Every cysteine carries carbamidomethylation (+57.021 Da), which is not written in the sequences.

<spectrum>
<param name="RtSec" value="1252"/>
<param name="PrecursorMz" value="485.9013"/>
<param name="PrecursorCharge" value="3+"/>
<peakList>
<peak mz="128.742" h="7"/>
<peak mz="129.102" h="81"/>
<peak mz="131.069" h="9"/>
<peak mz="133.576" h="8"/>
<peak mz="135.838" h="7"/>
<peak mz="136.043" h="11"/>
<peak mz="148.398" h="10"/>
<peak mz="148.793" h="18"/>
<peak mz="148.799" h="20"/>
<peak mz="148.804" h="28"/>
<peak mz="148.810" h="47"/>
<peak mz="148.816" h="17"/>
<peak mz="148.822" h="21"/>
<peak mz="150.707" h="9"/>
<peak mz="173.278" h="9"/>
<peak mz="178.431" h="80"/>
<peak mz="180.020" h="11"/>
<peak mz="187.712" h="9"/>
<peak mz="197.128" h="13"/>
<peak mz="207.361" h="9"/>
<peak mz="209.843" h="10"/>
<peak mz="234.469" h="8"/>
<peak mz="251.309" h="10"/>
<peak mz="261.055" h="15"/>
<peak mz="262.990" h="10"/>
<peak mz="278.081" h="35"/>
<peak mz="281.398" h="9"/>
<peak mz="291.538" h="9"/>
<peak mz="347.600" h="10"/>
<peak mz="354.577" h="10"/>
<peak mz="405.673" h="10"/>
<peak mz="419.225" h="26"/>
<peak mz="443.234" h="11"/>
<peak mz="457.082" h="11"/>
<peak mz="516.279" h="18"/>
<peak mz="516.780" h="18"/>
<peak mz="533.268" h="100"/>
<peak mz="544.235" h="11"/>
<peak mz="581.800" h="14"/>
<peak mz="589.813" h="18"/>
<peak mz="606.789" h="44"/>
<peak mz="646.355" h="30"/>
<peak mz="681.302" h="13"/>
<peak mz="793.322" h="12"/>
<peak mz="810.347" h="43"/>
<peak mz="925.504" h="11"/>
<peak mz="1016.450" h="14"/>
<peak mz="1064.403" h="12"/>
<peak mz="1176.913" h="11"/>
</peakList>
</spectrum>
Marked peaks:
419.23 y_4
533.27 y_5 +N
646.36 y_6 +L
516.28 y_9^2 +KQE
589.81 y_10^2 +F
278.08 b_2 +M[Dioxidation]N
681.30 b_5 +FKQ
810.35 b_6 +E
405.67 b_6^2
129.10 y_1-18
261.06 b_2-17
793.32 b_6-17
136.04 a_1
516.78 y_9^2 M+1
Putative IDs: {"M[Dioxidation]NFKQELNGNTK": 0.90}
Molecular formula: C60H98N18O22S | Theoretical neutral mass: 1454.6824 Da | Backbone bonds with an ion: 6 of 11 | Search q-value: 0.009 | From protein: Apolipoprotein B-100 (APOB, P04114) | Residues: 3438-3449 | Neutral mass: 1454.682 Da | Residues whose order the peaks leave open: M1-N2, K4-Q5, G9-K12

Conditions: Species: Homo sapiens. The peptides result from digestion with trypsin. Data were collected with HCD fragmentation on Orbitrap Fusion Lumos.